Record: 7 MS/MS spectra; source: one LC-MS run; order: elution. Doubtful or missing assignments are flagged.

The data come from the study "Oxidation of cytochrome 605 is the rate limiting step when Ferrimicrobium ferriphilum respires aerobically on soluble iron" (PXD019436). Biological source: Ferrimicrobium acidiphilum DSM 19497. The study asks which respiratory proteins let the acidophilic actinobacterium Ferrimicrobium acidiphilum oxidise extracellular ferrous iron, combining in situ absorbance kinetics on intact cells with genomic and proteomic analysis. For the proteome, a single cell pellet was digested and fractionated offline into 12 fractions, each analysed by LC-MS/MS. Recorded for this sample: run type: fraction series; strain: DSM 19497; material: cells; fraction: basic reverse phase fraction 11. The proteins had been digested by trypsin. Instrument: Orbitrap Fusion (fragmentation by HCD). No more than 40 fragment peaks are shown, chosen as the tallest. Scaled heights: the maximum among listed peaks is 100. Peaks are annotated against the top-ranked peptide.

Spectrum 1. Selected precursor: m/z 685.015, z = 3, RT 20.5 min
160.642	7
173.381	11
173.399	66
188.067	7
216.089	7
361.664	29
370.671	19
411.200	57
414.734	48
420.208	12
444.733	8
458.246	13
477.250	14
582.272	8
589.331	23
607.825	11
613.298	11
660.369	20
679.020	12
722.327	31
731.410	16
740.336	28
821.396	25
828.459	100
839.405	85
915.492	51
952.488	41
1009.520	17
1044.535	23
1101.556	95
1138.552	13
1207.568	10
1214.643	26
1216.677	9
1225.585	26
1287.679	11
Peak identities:
* 361.664 = b8-H2O++
* 370.671 = b8++
* 411.200 = b9-H2O++
* 414.734 = y9++
* 420.208 = b9++
* 458.246 = y10++
* 589.331 = y6
* 607.825 = y13++
* 613.298 = b13++
* 660.369 = y7
* 679.020 = precursor-H2O+++
* 722.327 = b8-H2O
* 731.410 = y8
* 740.336 = b8
* 821.396 = b9-H2O
* 828.459 = y9
* 839.405 = b9
* 915.492 = y10
* 952.488 = b10
* 1044.535 = y11
* 1101.556 = y12
* 1138.552 = b12
* 1207.568 = b13-H2O
* 1214.643 = y13
* 1225.585 = b13
Sequences that fit:
  HASASQGTVIGESPAAGQSVAK - strong
Theoretical neutral mass: 2052.0236 Da | Organism: Ferrimicrobium acidiphilum | Measured neutral mass: 2052.023 Da

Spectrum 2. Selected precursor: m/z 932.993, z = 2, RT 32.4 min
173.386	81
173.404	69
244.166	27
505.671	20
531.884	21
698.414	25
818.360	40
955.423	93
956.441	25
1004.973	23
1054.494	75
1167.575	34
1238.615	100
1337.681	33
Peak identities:
* 698.414 = b7
* 818.360 = y7
* 955.423 = y8
* 1054.494 = y9
* 1167.575 = y10
* 1238.615 = y11
* 1337.681 = y12
Sequences that fit:
  LATELVALVHGQEEAER - strong
Theoretical neutral mass: 1863.9690 Da | Organism: Ferrimicrobium acidiphilum | Measured neutral mass: 1863.971 Da

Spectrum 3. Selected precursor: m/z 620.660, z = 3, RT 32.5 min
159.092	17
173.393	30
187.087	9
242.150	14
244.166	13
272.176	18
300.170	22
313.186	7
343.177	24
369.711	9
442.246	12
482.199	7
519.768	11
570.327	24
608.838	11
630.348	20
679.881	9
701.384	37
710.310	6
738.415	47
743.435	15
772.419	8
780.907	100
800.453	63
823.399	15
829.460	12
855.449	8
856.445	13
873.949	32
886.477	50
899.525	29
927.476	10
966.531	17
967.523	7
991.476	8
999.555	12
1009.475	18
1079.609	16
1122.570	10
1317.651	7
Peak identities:
* 159.092 = W immonium
* 244.166 = y2
* 272.176 = a2
* 300.170 = b2
* 369.711 = y8++
* 570.327 = y6
* 608.838 = y12++
* 679.881 = y14++
* 738.415 = y8
* 780.907 = y16++
* 873.949 = y17++
* 966.531 = y10
* 991.476 = b9-H2O
* 1009.475 = b9
* 1079.609 = y11
* 1122.570 = b10
Sequences that fit:
  LWSDAAHLDIPAPTGAPK - very strong
Theoretical neutral mass: 1858.9577 Da | Organism: Ferrimicrobium acidiphilum | Measured neutral mass: 1858.958 Da
Probable second peptide in the scan: VGWVVAPSDIAK/2 at m/z 621.35, with b3 343.177, b4 442.246, y6 630.348, y7 701.384, y8 800.453, y9 899.525

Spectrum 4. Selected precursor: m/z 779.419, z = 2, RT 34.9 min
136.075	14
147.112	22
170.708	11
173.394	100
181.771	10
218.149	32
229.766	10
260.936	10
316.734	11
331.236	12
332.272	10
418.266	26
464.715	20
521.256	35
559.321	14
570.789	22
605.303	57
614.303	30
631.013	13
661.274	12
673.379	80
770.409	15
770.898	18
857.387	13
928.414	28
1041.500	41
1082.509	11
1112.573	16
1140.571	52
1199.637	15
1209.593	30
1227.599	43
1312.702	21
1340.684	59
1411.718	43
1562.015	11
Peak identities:
* 147.112 = y1
* 218.149 = y2
* 331.236 = y3
* 418.266 = y4
* 464.715 = b8++
* 521.256 = b9++
* 559.321 = y10++
* 570.789 = b10++
* 605.303 = b11-H2O++
* 614.303 = b11++
* 673.379 = y12++
* 770.409 = precursor-H2O++
* 770.898 = precursor-NH3++
* 857.387 = b7
* 928.414 = b8
* 1041.500 = b9
* 1112.573 = a10
* 1140.571 = b10
* 1209.593 = b11-H2O
* 1227.599 = b11
* 1340.684 = b12
* 1411.718 = b13
Sequences that fit:
  PDLDRMEAIVSLAK - very strong
Theoretical neutral mass: 1556.8232 Da | Organism: Ferrimicrobium acidiphilum | Measured neutral mass: 1556.823 Da

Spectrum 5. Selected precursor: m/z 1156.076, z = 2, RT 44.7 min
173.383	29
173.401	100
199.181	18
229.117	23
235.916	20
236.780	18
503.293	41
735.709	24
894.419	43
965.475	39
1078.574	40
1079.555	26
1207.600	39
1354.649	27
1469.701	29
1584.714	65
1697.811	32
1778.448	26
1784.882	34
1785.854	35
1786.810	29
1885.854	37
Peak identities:
* 199.181 = a2
* 229.117 = LD internal
* 503.293 = y5
* 894.419 = y8
* 965.475 = y9
* 1078.574 = y10
* 1207.600 = y11
* 1354.649 = y12
* 1469.701 = y13
* 1584.714 = y14
* 1697.811 = y15
* 1885.854 = y17
Sequences that fit:
  LIAGATSLDDFELAEFDIGSAR - strong
Theoretical neutral mass: 2310.1380 Da | Organism: Ferrimicrobium acidiphilum | Measured neutral mass: 2310.137 Da

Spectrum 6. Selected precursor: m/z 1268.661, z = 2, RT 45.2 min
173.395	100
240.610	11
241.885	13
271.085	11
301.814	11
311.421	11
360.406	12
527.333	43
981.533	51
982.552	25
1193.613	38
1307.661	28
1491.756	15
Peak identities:
* 527.333 = y5
* 981.533 = y9
* 1193.613 = y11
* 1307.661 = y12
* 1491.756 = y14
Sequences that fit:
  LM[Oxidation]AADPIVFALANPDPEIDPALAR - weak
Measured neutral mass: 2535.307 Da

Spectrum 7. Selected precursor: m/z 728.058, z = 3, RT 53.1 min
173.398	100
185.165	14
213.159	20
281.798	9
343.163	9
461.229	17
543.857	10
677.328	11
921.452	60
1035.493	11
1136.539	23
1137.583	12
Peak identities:
* 185.165 = a2
* 213.159 = b2
* 461.229 = y7++
* 677.328 = y5
* 921.452 = y7
* 1035.493 = y8
* 1136.539 = y9
Sequences that fit:
  LVLPISYFITNPFENWTK - strong
Theoretical neutral mass: 2181.1510 Da | Organism: Ferrimicrobium acidiphilum | Measured neutral mass: 2181.152 Da